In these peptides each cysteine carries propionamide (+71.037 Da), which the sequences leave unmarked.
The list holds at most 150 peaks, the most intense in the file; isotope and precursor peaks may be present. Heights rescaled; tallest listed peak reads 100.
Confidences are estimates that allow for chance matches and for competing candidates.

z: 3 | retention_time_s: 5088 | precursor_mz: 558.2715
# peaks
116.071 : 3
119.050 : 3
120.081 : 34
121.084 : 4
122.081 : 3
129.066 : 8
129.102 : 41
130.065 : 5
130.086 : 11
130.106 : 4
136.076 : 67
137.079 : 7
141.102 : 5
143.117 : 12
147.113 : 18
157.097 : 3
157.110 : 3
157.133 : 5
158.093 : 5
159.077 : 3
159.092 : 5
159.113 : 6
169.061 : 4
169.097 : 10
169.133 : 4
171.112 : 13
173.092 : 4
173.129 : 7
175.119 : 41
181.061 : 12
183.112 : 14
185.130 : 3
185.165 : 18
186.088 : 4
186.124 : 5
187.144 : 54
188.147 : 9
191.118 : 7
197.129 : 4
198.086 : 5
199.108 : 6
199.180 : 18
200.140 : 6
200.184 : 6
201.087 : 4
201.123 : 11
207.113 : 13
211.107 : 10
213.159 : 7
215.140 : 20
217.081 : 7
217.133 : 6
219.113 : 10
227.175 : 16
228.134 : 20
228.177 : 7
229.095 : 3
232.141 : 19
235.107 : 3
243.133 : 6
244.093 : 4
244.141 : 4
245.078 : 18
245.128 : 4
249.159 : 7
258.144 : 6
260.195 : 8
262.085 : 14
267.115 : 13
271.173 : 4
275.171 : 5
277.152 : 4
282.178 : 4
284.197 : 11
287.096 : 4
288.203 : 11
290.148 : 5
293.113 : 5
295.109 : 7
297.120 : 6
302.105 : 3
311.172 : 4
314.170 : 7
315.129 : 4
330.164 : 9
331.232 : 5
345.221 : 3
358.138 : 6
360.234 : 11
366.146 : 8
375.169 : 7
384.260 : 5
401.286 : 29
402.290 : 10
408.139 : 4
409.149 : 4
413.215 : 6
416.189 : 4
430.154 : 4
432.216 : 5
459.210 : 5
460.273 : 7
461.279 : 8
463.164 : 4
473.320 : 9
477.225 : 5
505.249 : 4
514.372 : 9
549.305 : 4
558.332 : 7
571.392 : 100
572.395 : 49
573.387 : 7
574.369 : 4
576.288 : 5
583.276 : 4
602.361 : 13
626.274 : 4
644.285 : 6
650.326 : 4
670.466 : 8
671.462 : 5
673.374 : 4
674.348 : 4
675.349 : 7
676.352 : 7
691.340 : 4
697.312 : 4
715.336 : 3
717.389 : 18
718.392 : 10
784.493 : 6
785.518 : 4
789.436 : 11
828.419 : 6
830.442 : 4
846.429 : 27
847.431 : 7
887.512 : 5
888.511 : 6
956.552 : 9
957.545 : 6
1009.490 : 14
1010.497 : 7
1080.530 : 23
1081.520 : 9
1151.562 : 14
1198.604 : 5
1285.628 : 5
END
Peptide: LNM[+15.9949]FAAYEDELKGR
ID confidence: near certain
Formula: C73H113N19O24S
Mass error: +0.0 ppm
Explained intensity: 29%
Backbone bonds with an ion: 12 of 13
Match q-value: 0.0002
From protein: Calmodulin (PANT1444_LOCUS21147, A0A7S0I5E3)
Measured neutral mass: 1671.793 Da
Residues the ladder does not order: L1-N2
Peaks accounted for:
m/z 136.08: immonium Y
m/z 175.12: y1
m/z 120.08: immonium F
m/z 846.43: y7
m/z 1080.53: y9
m/z 228.13: b2
m/z 232.14: y2
m/z 717.39: y6
m/z 1009.49: y8
m/z 1151.56: y10
m/z 602.36: y5
m/z 360.23: y3
m/z 718.39: y6 isotope
m/z 211.11: b2-NH3
m/z 473.32: y4
m/z 366.15: int. M[+15.9949]FA
m/z 137.08: immonium Y isotope
m/z 847.43: y7 isotope
m/z 1010.50: y8 isotope
m/z 375.17: b3
m/z 358.14: b3-NH3
m/z 200.14: a2
m/z 828.42: y7-H2O
m/z 576.29: y10++
m/z 290.15: int. FAA
m/z 158.09: y1-NH3
m/z 505.25: y8++
m/z 121.08: immonium F isotope
m/z 311.17: b3-CH4SO
m/z 408.14: int. YED
m/z 157.11: y1-H2O
Probable co-eluting peptide: TLDEGQAGDNVGILIR, 3+, precursor 557.63. Ions: b2 215.14, y2 288.20, b3 330.16, y3 401.29, b4 459.21, y4 514.37, y5 571.39, b6 644.29, y9 956.55

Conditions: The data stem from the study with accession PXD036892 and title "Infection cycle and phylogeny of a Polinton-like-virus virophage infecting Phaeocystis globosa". Sample conditions: method: Q Exactive HF. Digest: trypsin. Frag. method: HCD.